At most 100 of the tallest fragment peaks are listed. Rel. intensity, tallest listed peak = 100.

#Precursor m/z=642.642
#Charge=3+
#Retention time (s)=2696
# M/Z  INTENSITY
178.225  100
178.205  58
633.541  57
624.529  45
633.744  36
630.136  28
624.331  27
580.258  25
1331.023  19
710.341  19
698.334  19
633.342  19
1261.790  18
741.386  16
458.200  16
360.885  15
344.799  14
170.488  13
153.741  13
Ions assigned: y6 698.334; y11++ 580.258; y13++ 710.341
Plausible peptides: {"K(+114.04)YTLFSASSEGQNHSR": 0.60}
Precursor neutral mass: 1924.904 Da

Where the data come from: The sample comes from Homo sapiens. Enzyme: trypsin. Fragmentation was carried out by HCD, with Orbitrap Fusion Lumos as the instrument.